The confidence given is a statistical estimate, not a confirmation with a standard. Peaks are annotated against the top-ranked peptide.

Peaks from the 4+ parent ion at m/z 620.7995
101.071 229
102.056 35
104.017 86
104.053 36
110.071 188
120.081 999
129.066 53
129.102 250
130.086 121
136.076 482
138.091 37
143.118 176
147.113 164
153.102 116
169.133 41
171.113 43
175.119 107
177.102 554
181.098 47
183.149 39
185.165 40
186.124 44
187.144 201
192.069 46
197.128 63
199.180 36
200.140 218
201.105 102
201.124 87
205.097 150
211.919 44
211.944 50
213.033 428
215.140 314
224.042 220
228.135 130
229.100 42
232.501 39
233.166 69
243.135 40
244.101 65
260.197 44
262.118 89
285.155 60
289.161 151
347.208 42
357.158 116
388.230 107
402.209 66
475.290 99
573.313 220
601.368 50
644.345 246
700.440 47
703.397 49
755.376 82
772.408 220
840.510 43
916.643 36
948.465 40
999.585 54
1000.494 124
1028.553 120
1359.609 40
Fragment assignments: F immonium 120.081 | a2 177.102 | Y immonium 136.076 | y7 644.345 | Q immonium 101.071 | y6 573.313 | y8 772.408 | int. LN-CO 200.140 | H immonium 110.071 | int. GI-CO 143.118 | y3 289.161 | b2 205.097 | int. LN 228.135 | y10 1000.494 | int. QPM 357.158 | y4 388.230 | y1 175.119 | int. PM-CO 201.105 | b3 262.118 | y8-NH3 755.376 | int. GQV 285.155 | int. AG 129.066 | int. GI 171.113 | int. PM 229.100 | M immonium 104.053
Hits:
1) GFGILNHTFDSYQPMQAGQVGGR: 0.90
Elemental formula: C109H162N32O33S
Mass error: -0.6 ppm
Intensity explained: 59%
Bonds covered: 9 of 22
Source protein: Large ribosomal subunit assembly factor BipA (bipA, O07631)
Location: 463-485
Organism: Bacillus subtilis
Measured neutral mass: 2479.169 Da
Stretches of unproven order: G1-F2, I4-Q13, P14-M15, G18-Q19

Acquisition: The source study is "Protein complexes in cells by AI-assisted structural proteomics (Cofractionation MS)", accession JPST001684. The sample originates from Bacillus subtilis subsp. subtilis str. 168. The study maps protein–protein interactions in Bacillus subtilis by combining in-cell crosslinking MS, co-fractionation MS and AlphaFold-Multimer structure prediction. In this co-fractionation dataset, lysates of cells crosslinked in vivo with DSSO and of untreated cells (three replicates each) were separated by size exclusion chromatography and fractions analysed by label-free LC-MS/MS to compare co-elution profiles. Experimental condition: strain: 168. Protein cleavage by trypsin. The mass spectrometer was Q Exactive.